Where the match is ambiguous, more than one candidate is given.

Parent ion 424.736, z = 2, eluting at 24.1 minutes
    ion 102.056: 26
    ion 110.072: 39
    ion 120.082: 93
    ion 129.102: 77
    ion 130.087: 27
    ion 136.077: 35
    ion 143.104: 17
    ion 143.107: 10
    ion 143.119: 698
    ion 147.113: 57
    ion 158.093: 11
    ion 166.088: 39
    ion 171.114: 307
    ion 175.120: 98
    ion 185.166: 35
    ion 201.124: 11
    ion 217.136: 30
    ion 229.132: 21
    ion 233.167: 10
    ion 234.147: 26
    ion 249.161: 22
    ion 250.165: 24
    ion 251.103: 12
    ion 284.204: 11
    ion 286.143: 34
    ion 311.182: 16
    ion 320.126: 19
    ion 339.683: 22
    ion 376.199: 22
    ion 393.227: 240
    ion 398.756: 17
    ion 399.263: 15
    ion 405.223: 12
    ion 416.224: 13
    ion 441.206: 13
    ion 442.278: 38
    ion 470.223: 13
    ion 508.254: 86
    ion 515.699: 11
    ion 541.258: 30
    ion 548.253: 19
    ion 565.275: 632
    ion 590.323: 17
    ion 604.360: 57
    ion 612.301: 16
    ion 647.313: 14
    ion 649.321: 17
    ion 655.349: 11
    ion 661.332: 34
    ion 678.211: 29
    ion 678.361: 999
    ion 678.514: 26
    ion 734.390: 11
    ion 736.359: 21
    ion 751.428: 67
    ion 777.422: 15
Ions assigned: y1 +R = 175.12, y3 +FA = 393.23, y4 +D = 508.25, y5 +G = 565.28, y6 +L = 678.36, y6(2+) = 339.68, y7 +V = 777.42, b2 +AV = 171.11, y1-NH3 = 158.09, y2-NH3 = 229.13, y3-NH3 = 376.20, y5-NH3 = 548.25, y6-NH3 = 661.33, a2 = 143.12, prec-NH3(2+) = 416.22, internal LGD = 286.14, internal GDF = 320.13, imm F = 120.08
Peptide matches: {"AVLGDFAR": "99%"}
Modifications: none
Bonds covered: 6 of 7
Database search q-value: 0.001
Protein: Mechanosensitive ion channel protein (C3Y92_12630, A0A4P6HLZ3)
Order not shown by the fragments: F6-A7

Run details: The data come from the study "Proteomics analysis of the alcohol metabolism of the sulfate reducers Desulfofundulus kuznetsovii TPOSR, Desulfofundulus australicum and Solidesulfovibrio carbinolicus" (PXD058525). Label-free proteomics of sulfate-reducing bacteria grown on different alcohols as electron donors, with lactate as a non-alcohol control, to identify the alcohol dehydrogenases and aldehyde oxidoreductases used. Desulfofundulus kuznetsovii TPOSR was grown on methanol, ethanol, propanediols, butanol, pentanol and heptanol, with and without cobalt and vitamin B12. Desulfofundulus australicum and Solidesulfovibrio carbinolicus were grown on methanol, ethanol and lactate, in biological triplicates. Sample details: material: cells; genotype: wild type; treatment: electron donor: methanol; dose: 20 mM; medium: sulfate basal medium with cobalt and vitamin B12; time: mid-exponential phase. The digestion used trypsin. Instrument used: Orbitrap Exploris 480. Fragmentation used: HCD.